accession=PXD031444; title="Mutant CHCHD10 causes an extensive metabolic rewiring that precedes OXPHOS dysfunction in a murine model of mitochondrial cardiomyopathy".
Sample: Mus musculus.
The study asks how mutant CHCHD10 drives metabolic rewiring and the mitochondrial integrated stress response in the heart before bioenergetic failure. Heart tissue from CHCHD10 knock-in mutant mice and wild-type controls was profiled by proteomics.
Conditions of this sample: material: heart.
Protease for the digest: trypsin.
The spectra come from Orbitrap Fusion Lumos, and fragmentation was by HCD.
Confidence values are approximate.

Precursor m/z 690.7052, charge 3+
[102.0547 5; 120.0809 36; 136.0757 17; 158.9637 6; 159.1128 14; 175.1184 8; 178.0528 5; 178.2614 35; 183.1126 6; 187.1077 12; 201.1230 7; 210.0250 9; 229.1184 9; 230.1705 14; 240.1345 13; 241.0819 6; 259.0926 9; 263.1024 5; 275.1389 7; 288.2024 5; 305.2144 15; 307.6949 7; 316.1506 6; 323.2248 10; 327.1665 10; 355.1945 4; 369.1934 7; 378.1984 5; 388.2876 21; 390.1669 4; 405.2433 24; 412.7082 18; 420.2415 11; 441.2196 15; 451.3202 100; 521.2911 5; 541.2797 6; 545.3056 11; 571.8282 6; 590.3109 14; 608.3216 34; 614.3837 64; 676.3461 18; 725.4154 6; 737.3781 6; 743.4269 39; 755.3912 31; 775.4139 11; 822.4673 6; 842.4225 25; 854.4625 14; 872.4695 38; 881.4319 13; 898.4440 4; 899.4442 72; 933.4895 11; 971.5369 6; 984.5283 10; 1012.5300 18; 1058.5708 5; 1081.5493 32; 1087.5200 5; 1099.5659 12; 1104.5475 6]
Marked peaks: {"y(1)+ +K(tmtpro)": 451.32, "y(2)+ +Y": 614.38, "y(2)++": 307.69, "y(3)+ +E": 743.43, "y(4)+ +E": 872.47, "y(5)+ +V": 971.54, "y(6)+ +S": 1058.57, "y(11)++": 775.41, "b(1)+ +(tmtpro)-D": 420.24, "b(2)+ +T": 521.29, "b(3)+ +S": 608.32, "b(4)+ +F": 755.39, "b(5)+ +S": 842.42, "b(6)+ +G": 899.44, "b(7)+ +L": 1012.53, "b(8)+ +S": 1099.57, "y(3)-H2O+": 725.42, "y(4)-H2O+": 854.46, "b(3)-H2O+": 590.31, "b(4)-H2O+": 737.38, "b(6)-H2O+": 881.43, "b(8)-H2O+": 1081.55, "a(7)+": 984.53, "int. SV-CO": 159.11, "int. LS-H2O": 183.11, "int. SV": 187.11, "int. LS": 201.12, "int. VE": 229.12, "int. EE-H2O": 241.08, "int. EE": 259.09, "int. SVE": 316.15, "immonium E": 102.05, "immonium F": 120.08, "immonium Y": 136.08, "intact tag": 305.21}
Peptide call: (tmtpro)-DTSFSGLSVEEYK(tmtpro) - 0.99
Chemical formula: C80[13C]14H146N16[15N]4O31
Monoisotopic mass: 2069.0814 Da
Bond coverage: 12 of 12
Source protein: Ubiquinol-cytochrome c reductase complex assembly factor 2 (Uqcc2, Q9CQY6)
Residues: 77-89
Organism: Mus musculus
Observed mass: 2069.094 Da
Residues whose order the peaks leave open: none